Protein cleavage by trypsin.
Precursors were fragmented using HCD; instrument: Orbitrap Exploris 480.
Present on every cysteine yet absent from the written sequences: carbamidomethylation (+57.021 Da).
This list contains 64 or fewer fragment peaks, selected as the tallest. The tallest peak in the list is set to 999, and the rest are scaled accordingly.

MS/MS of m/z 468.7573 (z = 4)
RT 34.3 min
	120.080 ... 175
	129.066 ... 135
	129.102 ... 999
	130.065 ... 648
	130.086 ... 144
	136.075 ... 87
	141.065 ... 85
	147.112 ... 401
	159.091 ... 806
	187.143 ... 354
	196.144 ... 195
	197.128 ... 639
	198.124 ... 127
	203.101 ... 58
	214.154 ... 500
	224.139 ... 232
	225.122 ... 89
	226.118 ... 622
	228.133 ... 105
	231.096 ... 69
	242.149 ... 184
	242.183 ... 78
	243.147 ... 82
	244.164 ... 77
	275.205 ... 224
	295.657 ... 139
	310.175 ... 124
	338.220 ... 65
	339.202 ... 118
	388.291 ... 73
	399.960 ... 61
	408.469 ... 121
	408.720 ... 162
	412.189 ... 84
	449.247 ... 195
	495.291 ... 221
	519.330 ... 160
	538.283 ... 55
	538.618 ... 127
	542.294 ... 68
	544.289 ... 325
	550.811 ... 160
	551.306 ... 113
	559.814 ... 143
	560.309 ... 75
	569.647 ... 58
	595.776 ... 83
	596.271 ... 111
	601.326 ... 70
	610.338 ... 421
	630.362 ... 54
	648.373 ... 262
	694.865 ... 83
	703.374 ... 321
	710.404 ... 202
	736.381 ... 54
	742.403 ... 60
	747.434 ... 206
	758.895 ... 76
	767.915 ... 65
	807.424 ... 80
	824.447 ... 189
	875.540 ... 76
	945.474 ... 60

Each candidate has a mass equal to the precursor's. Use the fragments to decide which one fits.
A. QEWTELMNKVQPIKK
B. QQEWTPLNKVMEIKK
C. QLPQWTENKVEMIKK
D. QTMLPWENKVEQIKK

C = QLPQWTENKVEMIKK.

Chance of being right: 99%
Interpreted peaks:
129.102: y1-H2O
130.086: y1-NH3
147.112: y1
159.091: imm W
198.124: internal-PQ-CO
203.101: internal-TE-CO
214.154: a2
224.139: b2-H2O
225.122: b2-NH3
226.118: internal-PQ
231.096: internal-TE
242.149: b2
242.183: internal-IK
275.205: y2
339.202: b3
388.291: y3
408.469: y13^4
408.720: y13^4 13C
449.247: b4-H2O
495.291: y8^2
519.330: y4
544.289: y13^3
550.811: y9-H2O^2
551.306: y9-NH3^2
559.814: y9^2
601.326: y10-H2O^2
610.338: y10^2
630.362: y5-H2O
648.373: y5
694.865: y11-NH3^2
703.374: y11^2
736.381: b6-H2O
747.434: y6
758.895: y12-NH3^2
807.424: y13-NH3^2
875.540: y7